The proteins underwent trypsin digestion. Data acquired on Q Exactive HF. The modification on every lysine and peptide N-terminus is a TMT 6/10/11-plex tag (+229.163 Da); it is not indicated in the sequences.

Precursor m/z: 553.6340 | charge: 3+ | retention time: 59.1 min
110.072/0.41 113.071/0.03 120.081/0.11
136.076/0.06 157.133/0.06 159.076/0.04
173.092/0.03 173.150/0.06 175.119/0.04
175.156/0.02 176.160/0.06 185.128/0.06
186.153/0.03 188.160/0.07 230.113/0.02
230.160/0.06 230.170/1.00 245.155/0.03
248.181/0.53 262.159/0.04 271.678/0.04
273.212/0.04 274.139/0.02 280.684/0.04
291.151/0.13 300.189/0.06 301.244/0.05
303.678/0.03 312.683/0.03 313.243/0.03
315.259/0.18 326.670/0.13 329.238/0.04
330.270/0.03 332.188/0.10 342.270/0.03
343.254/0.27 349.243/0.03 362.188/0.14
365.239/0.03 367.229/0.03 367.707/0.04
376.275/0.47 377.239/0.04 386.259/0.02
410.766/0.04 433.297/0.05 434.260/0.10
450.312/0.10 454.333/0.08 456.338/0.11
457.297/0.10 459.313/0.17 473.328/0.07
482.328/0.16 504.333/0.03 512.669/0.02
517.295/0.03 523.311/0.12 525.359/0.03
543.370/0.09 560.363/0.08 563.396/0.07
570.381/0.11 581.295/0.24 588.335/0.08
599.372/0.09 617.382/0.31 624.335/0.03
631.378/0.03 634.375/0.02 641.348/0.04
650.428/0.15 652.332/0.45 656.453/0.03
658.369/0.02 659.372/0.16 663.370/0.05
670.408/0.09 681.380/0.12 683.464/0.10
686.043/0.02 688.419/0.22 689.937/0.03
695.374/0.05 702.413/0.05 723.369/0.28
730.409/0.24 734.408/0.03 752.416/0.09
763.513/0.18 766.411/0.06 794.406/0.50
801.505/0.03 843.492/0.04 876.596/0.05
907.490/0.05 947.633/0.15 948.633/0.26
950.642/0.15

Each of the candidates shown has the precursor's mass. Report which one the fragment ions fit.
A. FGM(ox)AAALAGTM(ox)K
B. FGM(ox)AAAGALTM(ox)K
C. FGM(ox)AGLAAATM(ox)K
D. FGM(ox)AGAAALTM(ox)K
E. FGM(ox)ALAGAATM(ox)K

A
b and y ion matches: 13 for A, 11 for B, 11 for C, 9 for D and 11 for E.

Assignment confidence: 99%
Fragment assignments:
y1: 376.28
y2: 523.31
y2^2: 262.16
y3^2: 312.68
y4: 681.38
y5: 752.42
b1: 377.24
b2: 434.26
b3: 581.30
b4: 652.33
b5: 723.37
b6: 794.41
b7: 907.49
y2-CH4SO: 459.31
y2-CH4SO^2: 230.16
y3-CH4SO: 560.36
y3-CH4SO^2: 280.68
y3-H2O^2: 303.68
y4-CH4SO: 617.38
y4-H2O: 663.37
y4-H2O^2: 332.19
y5-CH4SO: 688.42
y5-H2O: 734.41
y5-H2O^2: 367.71
y6-CH4SO: 801.51
b3-CH4SO: 517.30
b4-CH4SO: 588.34
b5-CH4SO: 659.37
b6-CH4SO: 730.41
b7-CH4SO: 843.49
a1: 349.24
a4: 624.34
a5: 695.37
a6: 766.41
int AGT: 230.11
immonium F: 120.08
cleaved tag: 230.17